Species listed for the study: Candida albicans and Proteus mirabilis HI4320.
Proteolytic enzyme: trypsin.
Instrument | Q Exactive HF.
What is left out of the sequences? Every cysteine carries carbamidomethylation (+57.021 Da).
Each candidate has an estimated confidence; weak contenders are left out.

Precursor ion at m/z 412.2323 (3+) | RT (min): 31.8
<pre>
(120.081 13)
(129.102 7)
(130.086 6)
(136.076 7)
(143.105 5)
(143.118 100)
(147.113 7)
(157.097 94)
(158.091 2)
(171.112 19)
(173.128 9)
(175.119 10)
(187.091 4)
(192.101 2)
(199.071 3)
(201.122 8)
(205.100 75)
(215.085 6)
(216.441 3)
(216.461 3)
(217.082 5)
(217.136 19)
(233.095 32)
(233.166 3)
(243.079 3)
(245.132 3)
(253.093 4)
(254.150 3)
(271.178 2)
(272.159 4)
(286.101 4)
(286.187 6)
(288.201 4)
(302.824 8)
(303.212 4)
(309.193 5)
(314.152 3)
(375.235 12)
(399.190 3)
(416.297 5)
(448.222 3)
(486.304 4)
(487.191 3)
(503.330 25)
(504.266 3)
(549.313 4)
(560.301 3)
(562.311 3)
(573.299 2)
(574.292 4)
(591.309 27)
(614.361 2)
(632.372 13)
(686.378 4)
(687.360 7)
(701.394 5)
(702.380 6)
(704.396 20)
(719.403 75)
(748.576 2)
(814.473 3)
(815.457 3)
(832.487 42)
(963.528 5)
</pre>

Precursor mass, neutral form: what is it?
(m/z − 1.00728) × 3 = 1233.675 Da.

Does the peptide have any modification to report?
Negative.

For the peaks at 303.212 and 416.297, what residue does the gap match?
Here the gap is 113.085, a match for leucine or isoleucine (L/I) with its residue mass of 113.084.

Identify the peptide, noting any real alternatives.
1. AVTMISESLRK (confidence 99%)

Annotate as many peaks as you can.
147.113 y(1), 303.212 y(2), 416.297 y(3), 503.330 y(4), 632.372 y(5), 719.403 y(6), 832.487 y(7), 963.528 y(8), 171.112 b(2), 272.159 b(3), 129.102 y(1)-H2O, 130.086 y(1)-NH3, 286.187 y(2)-NH3, 486.304 y(4)-NH3, 614.361 y(5)-H2O, 701.394 y(6)-H2O, 702.380 y(6)-NH3, 814.473 y(7)-H2O, 815.457 y(7)-NH3, 254.150 b(3)-H2O, 143.118 a(2), 173.128 VT-CO internal, 199.071 SE-H2O internal, 201.122 VT internal, 205.100 TM-CO internal, 215.085 TM-H2O internal, 217.082 SE internal, 217.136 MI-CO internal, 233.095 TM internal, 245.132 MI internal

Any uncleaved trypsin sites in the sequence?
1: after R10.

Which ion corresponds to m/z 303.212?
Peak at m/z 303.212, assigned y(2): the last 2 residues (RK), charge 1+.

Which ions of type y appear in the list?
y1, y2, y3, y4, y5, y6, y7 and y8.